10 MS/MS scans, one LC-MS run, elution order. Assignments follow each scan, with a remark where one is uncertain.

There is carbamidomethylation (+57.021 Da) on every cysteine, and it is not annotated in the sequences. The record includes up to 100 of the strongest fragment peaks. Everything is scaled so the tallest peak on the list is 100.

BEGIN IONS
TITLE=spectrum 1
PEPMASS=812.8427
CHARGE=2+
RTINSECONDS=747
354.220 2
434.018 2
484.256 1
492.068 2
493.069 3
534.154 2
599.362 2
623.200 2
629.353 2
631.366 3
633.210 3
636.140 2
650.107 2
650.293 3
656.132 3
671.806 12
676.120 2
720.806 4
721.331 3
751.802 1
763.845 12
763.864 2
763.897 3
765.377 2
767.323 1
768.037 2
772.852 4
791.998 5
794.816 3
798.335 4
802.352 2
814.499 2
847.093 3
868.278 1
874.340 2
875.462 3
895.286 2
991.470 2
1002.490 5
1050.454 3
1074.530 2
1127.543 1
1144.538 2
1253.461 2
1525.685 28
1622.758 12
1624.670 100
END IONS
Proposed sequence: SPS[Phospho]EAADEEKEPQK
Estimated confidence: 70%
Could also be: S[Phospho]PSEAADEEKEPQK (20%)
Ion assignments, assuming the first: 534.154 -> b5-H2O; 623.200 -> b6; 629.353 -> y5; 671.806 -> y12-H3PO4 2+; 720.806 -> y12 2+; 763.845 -> precursor-H3PO4 2+; 1002.490 -> y8; 1127.543 -> y10-NH3; 1144.538 -> y10; 1253.461 -> b11; 1624.670 -> precursor

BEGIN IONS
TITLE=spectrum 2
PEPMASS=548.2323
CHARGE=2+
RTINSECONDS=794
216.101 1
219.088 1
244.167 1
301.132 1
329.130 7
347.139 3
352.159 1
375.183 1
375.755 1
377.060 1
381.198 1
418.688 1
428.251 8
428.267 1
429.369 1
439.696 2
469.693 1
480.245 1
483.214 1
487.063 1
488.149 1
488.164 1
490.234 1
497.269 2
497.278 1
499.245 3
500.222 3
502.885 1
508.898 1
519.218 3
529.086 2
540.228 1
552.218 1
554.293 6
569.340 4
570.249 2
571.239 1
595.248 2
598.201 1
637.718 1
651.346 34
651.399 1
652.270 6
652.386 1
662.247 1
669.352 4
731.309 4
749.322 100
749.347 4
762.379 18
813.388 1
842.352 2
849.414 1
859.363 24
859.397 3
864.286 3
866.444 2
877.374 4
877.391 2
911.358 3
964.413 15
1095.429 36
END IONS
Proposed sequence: MSQPGS[Phospho]PSPK
Estimated confidence: 98%
Could also be: none in contention
Modified residues: phosphorylation on S6
Elemental formula: C42H71N12O18PS
Error: +3.0 ppm
Intensity explained: 64%
Backbone bonds with an ion: 7 of 9
Order not shown by the fragments: P7-S8, P9-K10
Ion assignments: 244.167 -> y2; 329.130 -> b3-H2O; 347.139 -> b3; 428.251 -> y4; 497.269 -> y5-H3PO4; 499.245 -> precursor-H3PO4 2+; 554.293 -> y6-H3PO4; 595.248 -> y5; 651.346 -> y7-H3PO4; 652.270 -> y6; 731.309 -> y7-H2O; 749.322 -> y7; 859.363 -> y8-H2O; 866.444 -> y9-H3PO4; 877.374 -> y8; 964.413 -> y9

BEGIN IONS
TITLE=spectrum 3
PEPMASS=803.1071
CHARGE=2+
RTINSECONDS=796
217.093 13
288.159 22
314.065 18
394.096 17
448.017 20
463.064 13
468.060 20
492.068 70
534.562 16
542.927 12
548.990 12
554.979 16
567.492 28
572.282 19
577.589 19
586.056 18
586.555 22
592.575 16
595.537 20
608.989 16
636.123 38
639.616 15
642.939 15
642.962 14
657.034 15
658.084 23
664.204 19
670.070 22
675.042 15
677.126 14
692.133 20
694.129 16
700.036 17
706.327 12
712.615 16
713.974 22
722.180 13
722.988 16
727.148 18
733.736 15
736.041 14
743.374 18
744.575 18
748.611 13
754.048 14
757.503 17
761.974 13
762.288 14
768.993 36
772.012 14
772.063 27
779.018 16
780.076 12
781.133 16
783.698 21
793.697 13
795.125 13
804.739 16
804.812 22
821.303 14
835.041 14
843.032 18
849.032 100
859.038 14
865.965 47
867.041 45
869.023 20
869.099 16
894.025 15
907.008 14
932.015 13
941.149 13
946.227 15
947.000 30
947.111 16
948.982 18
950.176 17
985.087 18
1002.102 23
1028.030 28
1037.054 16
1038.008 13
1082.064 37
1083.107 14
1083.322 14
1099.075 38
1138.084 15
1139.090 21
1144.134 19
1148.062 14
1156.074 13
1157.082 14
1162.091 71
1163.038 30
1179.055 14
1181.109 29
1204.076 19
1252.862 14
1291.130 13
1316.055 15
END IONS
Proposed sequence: unassigned

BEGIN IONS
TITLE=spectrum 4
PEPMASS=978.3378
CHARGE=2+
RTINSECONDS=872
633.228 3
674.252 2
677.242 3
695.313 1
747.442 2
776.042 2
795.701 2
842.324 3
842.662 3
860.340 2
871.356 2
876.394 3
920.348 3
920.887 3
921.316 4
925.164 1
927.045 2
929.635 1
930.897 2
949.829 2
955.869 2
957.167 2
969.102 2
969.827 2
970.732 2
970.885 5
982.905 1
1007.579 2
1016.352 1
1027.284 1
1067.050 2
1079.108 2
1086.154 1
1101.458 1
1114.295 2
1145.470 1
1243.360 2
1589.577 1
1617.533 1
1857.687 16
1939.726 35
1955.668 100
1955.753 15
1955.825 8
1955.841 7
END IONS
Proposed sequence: GGHSSVSTESESSS[Phospho]FHS[Phospho]S
Estimated confidence: 30%
Could also be: GGHSSVSTESESS[Phospho]SFHS[Phospho]S (25%); GGHSSVSTESESSS[Phospho]FHSS[Phospho] (15%); GGHSSVSTESESS[Phospho]SFHSS[Phospho] (10%)
Ion assignments, assuming the first: 695.313 -> b8-H2O; 842.324 -> b16 2+; 921.316 -> y16 2+; 949.829 -> y17 2+; 969.827 -> precursor-NH3 2+; 1016.352 -> y9-H3PO4; 1027.284 -> y8; 1145.470 -> b12; 1243.360 -> y10; 1617.533 -> y14; 1955.668 -> precursor

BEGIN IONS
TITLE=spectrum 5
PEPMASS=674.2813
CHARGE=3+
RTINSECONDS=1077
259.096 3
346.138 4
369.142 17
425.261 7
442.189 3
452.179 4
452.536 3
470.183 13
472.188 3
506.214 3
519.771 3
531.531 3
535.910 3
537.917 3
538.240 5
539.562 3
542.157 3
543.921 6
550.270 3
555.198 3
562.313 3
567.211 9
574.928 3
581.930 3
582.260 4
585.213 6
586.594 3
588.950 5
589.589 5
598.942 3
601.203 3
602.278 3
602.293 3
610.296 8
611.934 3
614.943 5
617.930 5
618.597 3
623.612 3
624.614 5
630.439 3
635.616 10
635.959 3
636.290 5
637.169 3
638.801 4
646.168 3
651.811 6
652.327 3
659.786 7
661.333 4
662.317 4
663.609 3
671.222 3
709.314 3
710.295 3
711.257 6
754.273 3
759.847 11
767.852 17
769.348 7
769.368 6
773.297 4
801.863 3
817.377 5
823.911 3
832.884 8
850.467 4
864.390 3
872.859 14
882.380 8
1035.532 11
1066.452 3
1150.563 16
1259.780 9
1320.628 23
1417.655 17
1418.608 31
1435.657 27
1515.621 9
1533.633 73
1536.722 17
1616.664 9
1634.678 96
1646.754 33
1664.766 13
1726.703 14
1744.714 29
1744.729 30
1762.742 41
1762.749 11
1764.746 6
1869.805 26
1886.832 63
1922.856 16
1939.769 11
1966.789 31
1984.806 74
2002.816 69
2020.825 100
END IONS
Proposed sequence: EEQTDTS[Phospho]DGESVTHHIR
Estimated confidence: 95%
Could also be: none in contention
Modified residues: phosphorylation on S7
Elemental formula: C77H122N25O37P
Error: +2.5 ppm
Intensity explained: 45%
Backbone bonds with an ion: 7 of 16
Order not shown by the fragments: T6-S7, G9-H14, H15-R17
Ion assignments: 259.096 -> b2; 369.142 -> b3-H2O; 425.261 -> y3; 470.183 -> b4-H2O; 585.213 -> b5-H2O; 610.296 -> y11-H3PO4 2+; 773.297 -> b7-H3PO4; 832.884 -> y15-H3PO4 2+; 872.859 -> y15-H2O 2+; 1035.532 -> y9; 1150.563 -> y10; 1320.628 -> y12-H3PO4; 1418.608 -> y12; 1435.657 -> y13-H3PO4; 1515.621 -> y13-H2O; 1533.633 -> y13; 1616.664 -> y14-H2O; 1634.678 -> y14; 1664.766 -> y15-H3PO4; 1744.729 -> y15-H2O; 1762.742 -> y15; 2020.825 -> precursor

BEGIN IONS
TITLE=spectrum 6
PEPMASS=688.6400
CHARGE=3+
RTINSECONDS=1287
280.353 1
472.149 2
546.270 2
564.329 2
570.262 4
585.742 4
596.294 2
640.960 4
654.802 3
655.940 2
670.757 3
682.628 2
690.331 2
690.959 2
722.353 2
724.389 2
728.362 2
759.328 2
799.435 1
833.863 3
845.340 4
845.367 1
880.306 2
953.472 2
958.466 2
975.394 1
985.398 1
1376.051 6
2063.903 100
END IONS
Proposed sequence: LREPLDGDGHESAEPY[Phospho]AK
Estimated confidence: 50%
Could also be: LREPLDGDGHES[Phospho]AEPYAK (10%)
Ion assignments, assuming the first: 670.757 -> y12 2+; 682.628 -> precursor-H2O 3+; 724.389 -> b6; 845.340 -> y7; 953.472 -> b9; 2063.903 -> precursor

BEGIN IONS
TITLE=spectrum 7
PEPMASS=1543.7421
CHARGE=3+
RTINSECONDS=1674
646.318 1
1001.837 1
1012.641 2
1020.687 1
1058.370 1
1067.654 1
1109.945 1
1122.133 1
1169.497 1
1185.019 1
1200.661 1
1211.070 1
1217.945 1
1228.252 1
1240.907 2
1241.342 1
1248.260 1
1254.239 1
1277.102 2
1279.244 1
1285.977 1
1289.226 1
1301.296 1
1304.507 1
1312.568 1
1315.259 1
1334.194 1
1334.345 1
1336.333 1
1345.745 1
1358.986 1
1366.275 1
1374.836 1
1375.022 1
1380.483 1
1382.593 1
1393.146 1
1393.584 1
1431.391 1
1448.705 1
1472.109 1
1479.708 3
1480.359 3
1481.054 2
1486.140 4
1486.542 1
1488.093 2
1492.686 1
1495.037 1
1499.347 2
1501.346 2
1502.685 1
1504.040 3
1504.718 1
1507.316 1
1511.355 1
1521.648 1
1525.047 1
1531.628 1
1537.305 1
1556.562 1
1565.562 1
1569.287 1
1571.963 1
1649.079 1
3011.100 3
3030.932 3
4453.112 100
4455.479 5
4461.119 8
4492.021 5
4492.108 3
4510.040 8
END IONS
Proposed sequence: no confident match

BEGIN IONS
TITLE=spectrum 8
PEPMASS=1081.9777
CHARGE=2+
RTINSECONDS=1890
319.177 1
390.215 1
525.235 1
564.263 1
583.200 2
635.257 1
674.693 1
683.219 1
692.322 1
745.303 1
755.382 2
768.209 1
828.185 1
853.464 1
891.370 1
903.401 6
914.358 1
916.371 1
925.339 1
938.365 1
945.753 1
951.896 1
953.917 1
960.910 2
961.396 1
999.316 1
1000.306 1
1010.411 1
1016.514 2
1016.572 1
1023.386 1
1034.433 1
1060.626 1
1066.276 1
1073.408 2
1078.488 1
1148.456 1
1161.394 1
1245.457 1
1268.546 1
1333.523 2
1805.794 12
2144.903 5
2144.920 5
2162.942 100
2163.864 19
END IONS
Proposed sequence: IEDPQY[Phospho]GTYYVDHLNQK
Estimated confidence: 55%
Could also be: IEDPQYGTY[Phospho]YVDHLNQK (20%); IEDPQYGT[Phospho]YYVDHLNQK (10%)
Ion assignments, assuming the first: 853.464 -> y7; 903.401 -> y14 2+; 951.896 -> y15-H2O 2+; 960.910 -> y15 2+; 1016.514 -> y8; 1805.794 -> y14; 2162.942 -> precursor

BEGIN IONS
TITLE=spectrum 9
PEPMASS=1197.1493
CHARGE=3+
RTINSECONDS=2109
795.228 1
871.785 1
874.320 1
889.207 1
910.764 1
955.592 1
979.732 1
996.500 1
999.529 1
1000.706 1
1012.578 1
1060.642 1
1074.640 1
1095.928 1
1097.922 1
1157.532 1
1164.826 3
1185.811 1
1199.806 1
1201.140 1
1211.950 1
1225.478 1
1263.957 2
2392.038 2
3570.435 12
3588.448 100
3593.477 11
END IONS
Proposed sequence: none found

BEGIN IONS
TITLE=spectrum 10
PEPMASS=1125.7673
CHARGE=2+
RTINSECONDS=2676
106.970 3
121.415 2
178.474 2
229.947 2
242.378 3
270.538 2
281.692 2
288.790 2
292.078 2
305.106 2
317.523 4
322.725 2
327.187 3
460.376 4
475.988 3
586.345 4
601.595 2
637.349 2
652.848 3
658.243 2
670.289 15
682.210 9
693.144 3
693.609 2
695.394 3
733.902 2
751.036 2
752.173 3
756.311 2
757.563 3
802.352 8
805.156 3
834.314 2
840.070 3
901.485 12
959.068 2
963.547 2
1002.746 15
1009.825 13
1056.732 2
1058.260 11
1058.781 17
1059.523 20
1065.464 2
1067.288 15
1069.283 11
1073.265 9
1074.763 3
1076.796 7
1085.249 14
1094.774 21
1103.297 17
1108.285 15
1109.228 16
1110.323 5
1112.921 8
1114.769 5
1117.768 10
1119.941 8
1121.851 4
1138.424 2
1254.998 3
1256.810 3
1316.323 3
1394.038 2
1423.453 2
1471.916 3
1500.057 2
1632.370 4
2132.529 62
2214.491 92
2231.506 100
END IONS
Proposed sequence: unknown

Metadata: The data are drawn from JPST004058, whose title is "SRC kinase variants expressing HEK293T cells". Sampled organism(s): Homo sapiens. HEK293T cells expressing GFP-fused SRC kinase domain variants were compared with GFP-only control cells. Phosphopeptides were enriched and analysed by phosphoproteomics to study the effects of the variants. The sample: strain: HEK293T; material: cell lysate; extract: TiO2 phosphopeptide enrichment. Enzymatic digestion was performed using trypsin.